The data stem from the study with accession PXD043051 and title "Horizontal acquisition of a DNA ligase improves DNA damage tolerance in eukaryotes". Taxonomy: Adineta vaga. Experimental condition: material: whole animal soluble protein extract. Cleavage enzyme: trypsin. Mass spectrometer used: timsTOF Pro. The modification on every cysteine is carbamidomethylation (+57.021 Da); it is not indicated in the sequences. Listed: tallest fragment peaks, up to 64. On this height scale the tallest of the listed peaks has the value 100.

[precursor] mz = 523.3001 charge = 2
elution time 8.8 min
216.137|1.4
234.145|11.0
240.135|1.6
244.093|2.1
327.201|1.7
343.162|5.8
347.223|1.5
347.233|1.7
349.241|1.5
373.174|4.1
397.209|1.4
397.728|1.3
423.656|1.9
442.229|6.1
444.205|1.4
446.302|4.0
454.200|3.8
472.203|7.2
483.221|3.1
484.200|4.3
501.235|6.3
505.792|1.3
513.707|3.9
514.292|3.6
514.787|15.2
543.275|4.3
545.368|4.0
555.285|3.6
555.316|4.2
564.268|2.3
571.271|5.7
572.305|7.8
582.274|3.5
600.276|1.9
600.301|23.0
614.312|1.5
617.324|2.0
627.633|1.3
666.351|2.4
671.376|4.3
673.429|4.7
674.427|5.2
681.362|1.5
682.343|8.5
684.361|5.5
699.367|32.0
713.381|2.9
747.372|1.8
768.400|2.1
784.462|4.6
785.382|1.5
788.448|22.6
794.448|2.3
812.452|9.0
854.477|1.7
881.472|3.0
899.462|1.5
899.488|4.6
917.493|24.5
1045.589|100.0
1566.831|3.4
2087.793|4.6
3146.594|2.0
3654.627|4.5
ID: KEDGAVVISK (very strong, 99%)
Modifications: none | Molecular formula: C45H80N12O16 | Intensity explained: 76% | Cleavages seen: 8 of 9 | Order taken from the database: G4-A5
Fragment ions:
216.137|1.4 "y2-H2O"
234.145|11.0 "y2"
240.135|1.6 "b2-H2O"
244.093|2.1 "int DGA"
327.201|1.7 "n/a"
343.162|5.8 "int DGAV"
347.223|1.5 "n/a"
347.233|1.7 "y3"
349.241|1.5 "n/a"
373.174|4.1 "b3"
397.209|1.4 "n/a"
397.728|1.3 "b8-H2O^2"
423.656|1.9 "n/a"
442.229|6.1 "n/a"
444.205|1.4 "n/a"
446.302|4.0 "y4"
454.200|3.8 "n/a"
472.203|7.2 "n/a"
483.221|3.1 "b5-H2O"
484.200|4.3 "b5-NH3"
501.235|6.3 "b5"
505.792|1.3 "n/a"
513.707|3.9 "n/a"
514.292|3.6 "prec-H2O^2"
514.787|15.2 "prec-NH3^2"
543.275|4.3 "n/a"
545.368|4.0 "y5"
555.285|3.6 "n/a"
555.316|4.2 "n/a"
564.268|2.3 "n/a"
571.271|5.7 "n/a"
572.305|7.8 "a6"
582.274|3.5 "n/a"
600.276|1.9 "n/a"
600.301|23.0 "b6"
614.312|1.5 "n/a"
617.324|2.0 "n/a"
627.633|1.3 "n/a"
666.351|2.4 "n/a"
671.376|4.3 "a7"
673.429|4.7 "y7"
674.427|5.2 "n/a"
681.362|1.5 "b7-H2O"
682.343|8.5 "b7-NH3"
684.361|5.5 "n/a"
699.367|32.0 "b7"
713.381|2.9 "n/a"
747.372|1.8 "n/a"
768.400|2.1 "n/a"
784.462|4.6 "a8"
785.382|1.5 "n/a"
788.448|22.6 "y8"
794.448|2.3 "b8-H2O"
812.452|9.0 "b8"
854.477|1.7 "n/a"
881.472|3.0 "b9-H2O"
899.462|1.5 "n/a"
899.488|4.6 "b9"
917.493|24.5 "y9"
1045.589|100.0 "prec"
1566.831|3.4 "n/a"
2087.793|4.6 "n/a"
3146.594|2.0 "n/a"
3654.627|4.5 "n/a"